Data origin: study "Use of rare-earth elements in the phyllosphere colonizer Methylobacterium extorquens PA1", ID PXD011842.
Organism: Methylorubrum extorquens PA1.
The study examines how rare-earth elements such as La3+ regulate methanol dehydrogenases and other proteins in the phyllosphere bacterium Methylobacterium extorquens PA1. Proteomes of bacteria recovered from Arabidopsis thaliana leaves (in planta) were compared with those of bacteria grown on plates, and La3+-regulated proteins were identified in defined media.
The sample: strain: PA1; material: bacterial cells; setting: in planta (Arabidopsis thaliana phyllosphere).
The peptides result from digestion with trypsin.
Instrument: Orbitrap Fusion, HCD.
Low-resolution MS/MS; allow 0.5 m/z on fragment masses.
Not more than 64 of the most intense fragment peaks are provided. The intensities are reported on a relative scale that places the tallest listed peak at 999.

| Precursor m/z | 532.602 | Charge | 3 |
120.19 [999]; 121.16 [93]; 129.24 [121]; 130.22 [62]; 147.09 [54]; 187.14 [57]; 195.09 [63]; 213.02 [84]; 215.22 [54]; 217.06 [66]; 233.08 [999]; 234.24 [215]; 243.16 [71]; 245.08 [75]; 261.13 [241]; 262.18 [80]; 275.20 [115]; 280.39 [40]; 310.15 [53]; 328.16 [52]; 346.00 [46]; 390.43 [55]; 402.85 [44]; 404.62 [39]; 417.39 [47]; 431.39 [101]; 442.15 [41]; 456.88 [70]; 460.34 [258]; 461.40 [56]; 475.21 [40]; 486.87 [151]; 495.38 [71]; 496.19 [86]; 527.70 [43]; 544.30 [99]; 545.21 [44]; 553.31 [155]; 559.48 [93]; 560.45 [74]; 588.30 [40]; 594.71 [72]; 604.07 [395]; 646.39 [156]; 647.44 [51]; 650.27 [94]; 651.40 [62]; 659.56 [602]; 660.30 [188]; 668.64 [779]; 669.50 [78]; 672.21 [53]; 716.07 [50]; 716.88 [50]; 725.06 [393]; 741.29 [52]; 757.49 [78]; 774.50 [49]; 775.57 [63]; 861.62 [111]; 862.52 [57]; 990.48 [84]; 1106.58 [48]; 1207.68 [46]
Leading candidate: FLETDESQSVGQKK
How sure: 99%
Modified residues: none
Theoretical neutral mass: 1594.7839 Da
Cleavages seen: 12 of 13
Measured neutral mass: 1594.784 Da
Fragment assignments:
120.19 [999] (imm F); 121.16 [93] (?); 129.24 [121] (y1-H2O or y2-H2O++); 130.22 [62] (?); 147.09 [54] (y1); 187.14 [57] (?); 195.09 [63] (?); 213.02 [84] (?); 215.22 [54] (?); 217.06 [66] (?); 233.08 [999] (a2); 234.24 [215] (?); 243.16 [71] (b2-H2O); 245.08 [75] (?); 261.13 [241] (b2); 262.18 [80] (?); 275.20 [115] (y2); 280.39 [40] (y5++); 310.15 [53] (?); 328.16 [52] (?); 346.00 [46] (?); 390.43 [55] (?); 402.85 [44] (?); 404.62 [39] (?); 417.39 [47] (?); 431.39 [101] (y8++); 442.15 [41] (?); 456.88 [70] (?); 460.34 [258] (y4); 461.40 [56] (y4 13C); 475.21 [40] (?); 486.87 [151] (y9-H2O++); 495.38 [71] (?); 496.19 [86] (y9++); 527.70 [43] (?); 544.30 [99] (y10-H2O++); 545.21 [44] (?); 553.31 [155] (y10++); 559.48 [93] (y5); 560.45 [74] (?); 588.30 [40] (?); 594.71 [72] (?); 604.07 [395] (y11++); 646.39 [156] (y6); 647.44 [51] (y6 13C); 650.27 [94] (?); 651.40 [62] (?); 659.56 [602] (y12-H2O++); 660.30 [188] (?); 668.64 [779] (y12++); 669.50 [78] (?); 672.21 [53] (?); 716.07 [50] (?); 716.88 [50] (?); 725.06 [393] (y13++); 741.29 [52] (?); 757.49 [78] (?); 774.50 [49] (y7); 775.57 [63] (?); 861.62 [111] (y8); 862.52 [57] (y8 13C); 990.48 [84] (y9); 1106.58 [48] (?); 1207.68 [46] (?)